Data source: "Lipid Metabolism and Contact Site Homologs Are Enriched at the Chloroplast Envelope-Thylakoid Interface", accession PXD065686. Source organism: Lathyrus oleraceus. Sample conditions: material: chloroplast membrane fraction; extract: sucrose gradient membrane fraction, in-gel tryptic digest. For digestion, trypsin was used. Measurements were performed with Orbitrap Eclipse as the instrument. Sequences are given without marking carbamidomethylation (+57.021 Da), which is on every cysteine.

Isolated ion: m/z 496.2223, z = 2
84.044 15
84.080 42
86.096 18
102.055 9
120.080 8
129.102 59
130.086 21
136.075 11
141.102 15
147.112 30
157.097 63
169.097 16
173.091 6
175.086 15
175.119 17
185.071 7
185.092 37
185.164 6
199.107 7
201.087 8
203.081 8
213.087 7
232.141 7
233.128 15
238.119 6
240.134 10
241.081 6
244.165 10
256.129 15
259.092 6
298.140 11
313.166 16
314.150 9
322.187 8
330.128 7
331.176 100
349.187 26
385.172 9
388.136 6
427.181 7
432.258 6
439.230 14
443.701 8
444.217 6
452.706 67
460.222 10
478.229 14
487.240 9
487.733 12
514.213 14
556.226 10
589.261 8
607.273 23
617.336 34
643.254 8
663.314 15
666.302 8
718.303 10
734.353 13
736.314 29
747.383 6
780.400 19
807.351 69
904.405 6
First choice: SPAEEEW[+15.9949]K
Est. probability: 0.90
Next best: none
Modifications: oxidation on W7
Elemental formula: C43H62N10O17
Share of listed intensity explained: 71%
Cleavages seen: 7 of 7
Neutral mass: 990.430 Da
What each peak is: imm(E-H2O) = 84.04 | imm(K-NH3) = 84.08 | imm(E) = 102.06 | y1-H2O = 129.10 | y1-NH3 = 130.09 | internal PA-CO = 141.10 | y1 = 147.11 | a2 = 157.10 | internal PA = 169.10 | internal AE-CO = 173.09 | b2 = 185.09 | internal AE = 201.09 | b3-H2O = 238.12 | internal EE-H2O = 241.08 | b3 = 256.13 | internal EE = 259.09 | internal PAE = 298.14 | internal AEE = 330.13 | y2-H2O = 331.18 | y2 = 349.19 | b4 = 385.17 | internal EEE = 388.14 | internal PAEE = 427.18 | y7-H2O²⁺ = 443.70 | y7²⁺ = 452.71 | y3-H2O = 460.22 | y3 = 478.23 | b5 = 514.21 | internal PAEEE = 556.23 | y4-H2O = 589.26 | y4 = 607.27 | b6 = 643.25 | y5-H2O = 718.30 | y5 = 736.31 | y6 = 807.35 | y7 = 904.41